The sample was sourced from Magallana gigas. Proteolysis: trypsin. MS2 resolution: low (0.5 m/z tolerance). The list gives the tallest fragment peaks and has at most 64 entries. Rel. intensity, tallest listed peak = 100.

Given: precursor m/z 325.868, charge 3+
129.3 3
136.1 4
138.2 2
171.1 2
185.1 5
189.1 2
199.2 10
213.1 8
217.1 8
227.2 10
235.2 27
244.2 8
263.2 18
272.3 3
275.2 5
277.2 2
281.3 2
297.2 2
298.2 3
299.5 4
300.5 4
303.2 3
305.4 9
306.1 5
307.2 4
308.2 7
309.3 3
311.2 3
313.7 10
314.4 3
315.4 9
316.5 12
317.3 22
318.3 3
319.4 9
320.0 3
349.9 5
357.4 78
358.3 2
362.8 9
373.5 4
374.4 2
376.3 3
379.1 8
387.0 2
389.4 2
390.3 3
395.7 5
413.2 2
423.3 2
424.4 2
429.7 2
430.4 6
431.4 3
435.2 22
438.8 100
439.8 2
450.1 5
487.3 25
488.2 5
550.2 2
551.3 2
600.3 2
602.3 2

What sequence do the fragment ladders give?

With a charge of 3+, the precursor at m/z 325.868 amounts to 974.582 Da as a neutral molecule.

Start at 19.018 (water plus a proton) and follow the y series from the C-terminus:
y2 275.2: +256.2 = possibly K/Q + K/Q
y3 390.3: +115.1 = D
y4 487.3: +97.0 = P
Intact peptide (MH+) less the final y ion: 488.3 = residues not identified by this step

Stepping through the b ions from the N-terminus, beginning from a proton (1.007):
b2 263.2: +262.2 = tentatively D + F, or D + M(+15.99), or M + M, or V + Y, order unknown
b3 376.3: +113.1 = L/I

Between the cleavages of b 376.3 and y 487.3, by the precursor mass: 113.0 = L/I

These singly charged ions give only part of the sequence: {262.2}LLPD{256.2}. L is written for L/I.

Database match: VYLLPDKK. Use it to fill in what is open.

262.2 = VY (calculated 262.132)
256.2 = KK (calculated 256.190)
Whole peptide: calculated 974.580 Da, measured 974.582.

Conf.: 99%
Marked peaks: y2 at 275.2, y3 at 390.3, y4 at 487.3, y6++ at 357.4, y7++ at 438.8, b2 at 263.2, b3 at 376.3, a2 or y4-H2O++ at 235.2, imm. Y at 136.1, y4 isotope at 488.2